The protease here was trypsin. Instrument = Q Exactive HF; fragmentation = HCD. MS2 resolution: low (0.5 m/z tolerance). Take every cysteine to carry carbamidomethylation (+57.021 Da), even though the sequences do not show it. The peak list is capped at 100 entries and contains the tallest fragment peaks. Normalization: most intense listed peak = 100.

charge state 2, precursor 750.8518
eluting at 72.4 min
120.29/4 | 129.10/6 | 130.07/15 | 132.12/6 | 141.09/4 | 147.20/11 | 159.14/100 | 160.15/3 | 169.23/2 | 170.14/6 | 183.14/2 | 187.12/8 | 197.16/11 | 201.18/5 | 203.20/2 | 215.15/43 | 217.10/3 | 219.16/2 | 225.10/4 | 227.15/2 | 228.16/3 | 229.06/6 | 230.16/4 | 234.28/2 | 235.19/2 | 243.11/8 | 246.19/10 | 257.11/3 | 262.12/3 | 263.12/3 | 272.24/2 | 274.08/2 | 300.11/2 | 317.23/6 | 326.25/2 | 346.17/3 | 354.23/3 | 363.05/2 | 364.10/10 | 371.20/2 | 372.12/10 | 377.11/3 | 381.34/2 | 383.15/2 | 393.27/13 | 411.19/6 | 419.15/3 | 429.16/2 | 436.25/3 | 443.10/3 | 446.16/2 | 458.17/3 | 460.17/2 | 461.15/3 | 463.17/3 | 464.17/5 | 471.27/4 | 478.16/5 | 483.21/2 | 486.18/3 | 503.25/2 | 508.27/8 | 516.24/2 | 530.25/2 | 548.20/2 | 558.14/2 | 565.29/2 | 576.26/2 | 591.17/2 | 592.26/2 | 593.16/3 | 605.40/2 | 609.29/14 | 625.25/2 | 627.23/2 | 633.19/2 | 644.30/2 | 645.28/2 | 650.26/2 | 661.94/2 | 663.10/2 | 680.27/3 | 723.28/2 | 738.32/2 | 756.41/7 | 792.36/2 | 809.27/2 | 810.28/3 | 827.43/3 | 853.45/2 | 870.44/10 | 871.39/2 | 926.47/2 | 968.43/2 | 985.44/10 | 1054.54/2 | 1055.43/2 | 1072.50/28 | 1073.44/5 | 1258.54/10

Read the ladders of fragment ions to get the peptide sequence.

The precursor m/z of 750.8518 at charge 2+ translates to a neutral mass of 1499.689 Da.

We read the y series from the C-terminus, starting from water plus a proton (19.018):
y1 147.20: +128.18 = K/Q
y2 246.19: +98.99 = V
y3 393.27: +147.08 = F
y4 508.27: +115.00 = D
y5 609.29: +101.02 = T
y6 756.41: +147.12 = F
y7 870.44: +114.03 = N
y8 985.44: +115.00 = D
y9 1072.50: +87.06 = S
y10 1258.54: +186.04 = W
Taking the last y ion from MH+ leaves 242.16 = possibly E + L/I, or K/Q + N

b ions in order from the N-terminus, measured from a proton (1.007):
b2 243.11: +242.10 = possibly E + L/I, or K/Q + N
b3 429.16: +186.05 = W

That gives <gap 242.10>WSDNFTDFV(K/Q); these steps do not settle the rest.

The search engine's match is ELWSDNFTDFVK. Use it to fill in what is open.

Gap 242.10 -> EL (242.127)
The peptide's calculated mass is 1499.693 Da.

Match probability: 99%
Peak annotations:
147.20	y1
246.19	y2
393.27	y3
508.27	y4
609.29	y5
756.41	y6
870.44	y7
985.44	y8
1072.50	y9
1258.54	y10
243.11	b2
429.16	b3
129.10	y1-H2O
130.07	y1-NH3
228.16	y2-H2O
229.06	y2-NH3
853.45	y7-NH3
968.43	y8-NH3
1054.54	y9-H2O
225.10	b2-H2O
411.19	b3-H2O
215.15	a2
159.14	imm. W
871.39	y7 M+1
1073.44	y9 M+1